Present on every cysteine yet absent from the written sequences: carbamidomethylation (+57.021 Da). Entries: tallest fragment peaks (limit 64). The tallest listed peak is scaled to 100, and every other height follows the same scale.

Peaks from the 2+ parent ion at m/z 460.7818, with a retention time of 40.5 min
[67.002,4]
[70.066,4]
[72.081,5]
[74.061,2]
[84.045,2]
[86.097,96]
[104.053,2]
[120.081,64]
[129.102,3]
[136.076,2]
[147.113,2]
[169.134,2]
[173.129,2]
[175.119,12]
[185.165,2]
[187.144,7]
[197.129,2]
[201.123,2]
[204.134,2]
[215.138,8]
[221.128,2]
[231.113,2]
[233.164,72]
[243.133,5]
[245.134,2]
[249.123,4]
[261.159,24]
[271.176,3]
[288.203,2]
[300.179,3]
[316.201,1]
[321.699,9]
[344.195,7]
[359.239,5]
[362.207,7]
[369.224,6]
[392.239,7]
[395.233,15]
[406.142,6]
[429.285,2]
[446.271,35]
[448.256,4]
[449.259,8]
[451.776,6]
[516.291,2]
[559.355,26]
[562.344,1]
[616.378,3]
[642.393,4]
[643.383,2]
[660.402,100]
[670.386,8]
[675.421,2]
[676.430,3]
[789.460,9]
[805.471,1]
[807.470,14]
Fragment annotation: [(660.402, "y6"), (86.097, "immonium L/I"), (233.164, "a2"), (120.081, "immonium F"), (446.271, "y4"), (559.355, "y5"), (261.159, "b2"), (395.233, "y7-H2O^2"), (807.470, "y7"), (175.119, "y1"), (321.699, "y6-H2O^2"), (789.460, "y7-H2O"), (215.138, "internal-TL"), (344.195, "b3-H2O"), (187.144, "internal-TL-CO"), (362.207, "b3"), (451.776, "precursor-H2O^2"), (359.239, "y3"), (642.393, "y6-H2O"), (249.123, "internal-FT"), (271.176, "y2-NH3"), (74.061, "immonium T"), (288.203, "y2"), (221.128, "internal-FT-CO"), (201.123, "internal-LS"), (197.129, "internal-TL-H2O"), (173.129, "internal-LS-CO"), (231.113, "internal-FT-H2O")]
Rank 1: LFTLSALR
ID confidence: 99%
Mods: none | Precursor error: -0.1 ppm | Matched intensity: 85% | Bonds covered: 7 of 7 | Protein: glutamine--tRNA ligase (NEZAVI_LOCUS9727, A0A9P0HEG5) | Residues the ladder does not order: none

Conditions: Sampled organism(s): Nezara viridula. Sample conditions: material: salivary glands; sex and stage: mature female; extract: soluble protein extract, trypsin digest. The digesting enzyme was trypsin. Acquired on Q Exactive Plus.